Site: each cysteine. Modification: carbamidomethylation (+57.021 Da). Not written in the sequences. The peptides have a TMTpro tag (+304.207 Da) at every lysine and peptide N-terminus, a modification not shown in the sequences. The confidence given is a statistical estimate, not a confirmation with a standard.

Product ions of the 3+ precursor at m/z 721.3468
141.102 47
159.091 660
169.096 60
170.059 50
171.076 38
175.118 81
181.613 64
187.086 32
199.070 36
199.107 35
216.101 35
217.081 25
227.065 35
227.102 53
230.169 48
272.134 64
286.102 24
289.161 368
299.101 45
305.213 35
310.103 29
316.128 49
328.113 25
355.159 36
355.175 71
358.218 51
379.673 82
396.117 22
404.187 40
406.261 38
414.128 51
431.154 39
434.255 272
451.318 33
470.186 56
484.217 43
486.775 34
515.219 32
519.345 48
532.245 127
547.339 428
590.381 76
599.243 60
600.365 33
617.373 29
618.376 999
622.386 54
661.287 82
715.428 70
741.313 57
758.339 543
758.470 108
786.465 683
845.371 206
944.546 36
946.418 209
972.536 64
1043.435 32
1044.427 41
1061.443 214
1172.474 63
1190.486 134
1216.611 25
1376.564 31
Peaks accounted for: 175.118 [y(1)] | 289.161 [y(2)] | 404.187 [y(3)] | 532.245 [y(4)] | 661.287 [y(5)] | 758.339 [y(6)] | 379.673 [y(6) 2+] | 845.371 [y(7)] | 946.418 [y(8)] | 1061.443 [y(9)] | 1190.486 [y(10)] | 1376.564 [y(11)] | 434.255 [b(1)] | 547.339 [b(2)] | 618.376 [b(3)] | 715.428 [b(4)] | 786.465 [b(5)] | 972.536 [b(6)] | 1216.611 [b(8)] | 272.134 [y(2)-NH3] | 515.219 [y(4)-NH3] | 741.313 [y(6)-NH3] | 1043.435 [y(9)-H2O] | 1044.427 [y(9)-NH3] | 1172.474 [y(10)-H2O] | 600.365 [b(3)-H2O] | 406.261 [a(1)] | 519.345 [a(2)] | 590.381 [a(3)] | 758.470 [a(5)] | 944.546 [a(6)] | 141.102 [int(AP-CO)] | 169.096 [int(AP)] | 199.070 [int(DT-H2O)] | 199.107 [int(PE-CO)] | 217.081 [int(DT)] | 227.102 [int(PE)] | 316.128 [int(WE)] | 355.159 [int(PEQ)] | 355.175 [int(PAW)] | 431.154 [int(WED)] | 470.186 [int(PEQD)] | 484.217 [int(PAWE)] | 599.243 [int(PAWED)] | 159.091 [imm. W] | 305.213 [cleaved tag]
Best candidate: ELAPAWEDTSPEQDNR (confident)
Elemental formula: C86[13C]7H141N23[15N]2O34
Calculated mass: 2161.0248 Da
Mass error: -2.9 ppm
Intensity explained: 90%
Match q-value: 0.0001
Taxon: Homo sapiens
Precursor neutral mass: 2161.019 Da
Residues whose order the peaks leave open: none

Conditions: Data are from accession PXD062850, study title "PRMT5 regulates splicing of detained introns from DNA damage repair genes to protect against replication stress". Sample: Homo sapiens. The sample: material: Merkel cell carcinoma cells. The peptides result from digestion with trypsin. The fragmentation method was HCD, and the measurements were made on Orbitrap Eclipse.